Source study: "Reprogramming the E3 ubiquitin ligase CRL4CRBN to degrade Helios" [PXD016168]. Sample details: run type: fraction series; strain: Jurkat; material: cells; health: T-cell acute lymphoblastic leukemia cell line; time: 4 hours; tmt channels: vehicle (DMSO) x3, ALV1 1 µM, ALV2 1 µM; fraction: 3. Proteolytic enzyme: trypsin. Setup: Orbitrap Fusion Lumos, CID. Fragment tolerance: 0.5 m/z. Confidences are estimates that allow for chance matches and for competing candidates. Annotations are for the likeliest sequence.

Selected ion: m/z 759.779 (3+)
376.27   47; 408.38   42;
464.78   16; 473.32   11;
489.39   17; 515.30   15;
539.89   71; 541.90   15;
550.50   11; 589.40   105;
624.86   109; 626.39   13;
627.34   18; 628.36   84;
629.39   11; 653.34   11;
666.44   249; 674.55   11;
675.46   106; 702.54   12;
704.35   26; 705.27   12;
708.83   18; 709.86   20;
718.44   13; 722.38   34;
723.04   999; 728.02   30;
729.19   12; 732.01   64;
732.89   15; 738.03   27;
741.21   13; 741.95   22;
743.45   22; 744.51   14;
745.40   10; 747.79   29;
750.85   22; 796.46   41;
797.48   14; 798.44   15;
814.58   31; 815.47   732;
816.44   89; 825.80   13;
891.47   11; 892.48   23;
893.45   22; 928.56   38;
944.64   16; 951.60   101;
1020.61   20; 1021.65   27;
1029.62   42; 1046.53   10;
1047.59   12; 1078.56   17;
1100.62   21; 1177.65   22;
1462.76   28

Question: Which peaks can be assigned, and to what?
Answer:
y1: 376.27
y5: 815.47
y5²⁺: 408.38
y6: 928.56
y7: 1029.62
y8: 1100.62
b4: 628.36
b6: 796.46
b9: 1078.56
b9²⁺: 539.89
b10: 1177.65
b10²⁺: 589.40
b11²⁺: 624.86
b12²⁺: 675.46
b13: 1462.76
b13²⁺: 732.01
b17²⁺: 951.60
b12-H2O²⁺: 666.44
b13-H2O²⁺: 723.04
b4 13C: 629.39
b6 13C: 797.48
y5 13C: 816.44

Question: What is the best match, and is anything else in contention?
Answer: (tmt)-EVGIPAPNAVATLPDNIK(tmt)
Probability correct: 0.99

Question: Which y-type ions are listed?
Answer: y1, y5, y6, y7 and y8.

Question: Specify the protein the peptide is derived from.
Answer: Zinc finger protein 609 (ZNF609, O15014), residues 56 to 73.

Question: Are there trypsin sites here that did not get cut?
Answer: The peptide contains none.

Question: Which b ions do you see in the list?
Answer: b4, b6, b9, b10, b11, b12, b13 and b17.